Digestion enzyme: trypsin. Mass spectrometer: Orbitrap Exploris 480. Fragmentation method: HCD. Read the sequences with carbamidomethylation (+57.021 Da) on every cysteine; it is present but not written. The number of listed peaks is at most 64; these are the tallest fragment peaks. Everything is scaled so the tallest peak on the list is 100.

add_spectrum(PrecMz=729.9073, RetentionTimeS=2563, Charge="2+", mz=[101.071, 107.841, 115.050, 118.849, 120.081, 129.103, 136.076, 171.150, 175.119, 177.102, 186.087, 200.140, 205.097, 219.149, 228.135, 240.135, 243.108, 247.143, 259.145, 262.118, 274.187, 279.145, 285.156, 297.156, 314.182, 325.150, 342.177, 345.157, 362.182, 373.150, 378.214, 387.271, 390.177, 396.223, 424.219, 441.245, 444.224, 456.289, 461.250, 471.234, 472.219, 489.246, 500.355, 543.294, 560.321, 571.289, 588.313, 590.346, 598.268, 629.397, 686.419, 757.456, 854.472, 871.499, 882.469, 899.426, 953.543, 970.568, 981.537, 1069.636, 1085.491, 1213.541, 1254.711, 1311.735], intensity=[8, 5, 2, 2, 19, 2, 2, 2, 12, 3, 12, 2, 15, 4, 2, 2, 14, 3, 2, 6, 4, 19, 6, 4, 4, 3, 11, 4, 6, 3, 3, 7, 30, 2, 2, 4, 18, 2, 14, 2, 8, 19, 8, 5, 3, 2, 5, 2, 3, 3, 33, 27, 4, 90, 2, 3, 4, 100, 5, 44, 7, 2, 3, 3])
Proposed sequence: FGGQVVNAGEILVR 0.99
Chemical formula: C65H107N19O19
Precursor error: +0.7 ppm
Bonds covered: 13 of 13
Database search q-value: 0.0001
Protein: Large ribosomal subunit protein bL27 (rpmA, A0A2A2UC30)
Organism: Streptomyces albidoflavus
Labelled peaks: y1 at 175.119, y2 at 274.187, y3 at 387.271, y4 at 500.355, y5 at 629.397, y6 at 686.419, y7 at 757.456, y8 at 871.499, y9 at 970.568, y10 at 1069.636, y12 at 1254.711, y13 at 1311.735, b2 at 205.097, b3 at 262.118, b4 at 390.177, b5 at 489.246, b6 at 588.313, y8-NH3 at 854.472, y9-NH3 at 953.543, y11-H2O^2 at 590.346, b4-NH3 at 373.150, b5-H2O at 471.234, b5-NH3 at 472.219, b6-NH3 at 571.289, a2 at 177.102, a4 at 362.182, a5 at 461.250, a6 at 560.321, int GG at 115.050, int GQ at 186.087, int QV-CO at 200.140, int QV at 228.135, int GGQ at 243.108, int GQV at 285.156, int GGQV at 342.177, int QVVN at 441.245, imm(Q) at 101.071, imm(F) at 120.081